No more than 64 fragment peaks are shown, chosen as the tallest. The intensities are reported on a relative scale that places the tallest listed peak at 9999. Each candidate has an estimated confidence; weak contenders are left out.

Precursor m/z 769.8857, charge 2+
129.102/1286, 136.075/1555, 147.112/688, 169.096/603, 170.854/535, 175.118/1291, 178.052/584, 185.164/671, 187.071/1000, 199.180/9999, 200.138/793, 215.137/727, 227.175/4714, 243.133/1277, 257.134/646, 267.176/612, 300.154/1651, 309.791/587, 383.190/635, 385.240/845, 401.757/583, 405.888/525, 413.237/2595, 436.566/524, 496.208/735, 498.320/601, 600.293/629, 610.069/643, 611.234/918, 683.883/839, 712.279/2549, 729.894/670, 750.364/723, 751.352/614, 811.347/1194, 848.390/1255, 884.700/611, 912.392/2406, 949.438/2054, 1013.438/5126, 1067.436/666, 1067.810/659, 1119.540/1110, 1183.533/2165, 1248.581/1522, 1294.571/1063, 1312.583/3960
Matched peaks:
y1-H2O+: 129.10
y1+: 147.11
internal EG: 187.07
a2+: 199.18
internal LT: 215.14
b2+: 227.18
internal IE: 243.13
internal IEG: 300.15
a4+: 385.24
b4+: 413.24
y4+: 496.21
y5+: 611.23
y6+: 712.28
y7+: 811.35
y8-CH4SO+: 848.39
y8+: 912.39
y9-CH4SO+: 949.44
y9+: 1013.44
y11-CH4SO+: 1119.54
y11+: 1183.53
y12-CH4SO+: 1248.58
y12-H2O+: 1294.57
y12+: 1312.58
Call: IIEGLTTVTDM[+15.9949]SDK, high, 99%
Modifications: oxidation on M11 | Elemental formula: C64H111N15O26S | Calculated mass: 1537.7545 Da | Explained intensity: 75% | Protein: Uncharacterized protein (MARPO_0112s0050, A0A2R6WC40) | Organism: Marchantia polymorpha | Neutral mass: 1537.757 Da

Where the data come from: Origin (species): Marchantia polymorpha. Recorded for this sample: run type: fraction series; material: thallus with rhizoids; pooled conditions: Tak-1, Tak-2, Mpfer-1, Mpmri-1; extract: strong cation exchange fractionation; fraction: SCX fraction 6. Protease used: trypsin. Instrument: Q Exactive Plus; fragmentation: HCD.